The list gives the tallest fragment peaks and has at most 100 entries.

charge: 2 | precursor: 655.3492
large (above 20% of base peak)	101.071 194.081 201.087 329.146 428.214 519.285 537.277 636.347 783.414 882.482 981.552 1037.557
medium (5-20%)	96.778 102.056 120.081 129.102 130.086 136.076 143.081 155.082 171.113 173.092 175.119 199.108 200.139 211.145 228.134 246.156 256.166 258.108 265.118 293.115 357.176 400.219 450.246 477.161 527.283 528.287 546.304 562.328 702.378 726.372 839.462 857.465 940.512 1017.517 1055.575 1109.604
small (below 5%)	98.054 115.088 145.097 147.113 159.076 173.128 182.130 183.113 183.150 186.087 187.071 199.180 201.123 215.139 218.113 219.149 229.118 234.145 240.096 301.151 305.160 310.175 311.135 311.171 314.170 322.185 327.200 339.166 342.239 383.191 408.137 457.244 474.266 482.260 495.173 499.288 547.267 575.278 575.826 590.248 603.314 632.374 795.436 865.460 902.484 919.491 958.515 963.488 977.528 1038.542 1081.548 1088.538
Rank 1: AENLVFVSGAFR (0.99)
Modifications: none; Chemical formula: C60H92N16O17; Calculated monoisotopic mass: 1308.6826 Da; Precursor mass error: +0.9 ppm; Cleavages seen: 8 of 11; Specificity: one end was not made by the enzyme
Fragment ions:
- y1, 175.12
- y2, 322.19
- y4, 450.25
- y5, 537.28
- y6, 636.35
- y7, 783.41
- y8, 882.48
- y10, 1109.60
- b2, 201.09
- b4, 428.21
- b5, 527.28
- y2-NH3, 305.16
- y8-NH3, 865.46
- y10-H2O²⁺, 546.30
- a2, 173.09
- a4, 400.22
- a5, 499.29
- internal NL-CO, 200.14
- internal NL, 228.13
- internal NLV, 327.20
- internal ENL-H2O, 339.17
- internal ENL, 357.18
- internal NLVF, 474.27
- E immonium, 102.06
- F immonium, 120.08

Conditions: The proteins had been digested by trypsin. Acquisition: HCD on Q Exactive.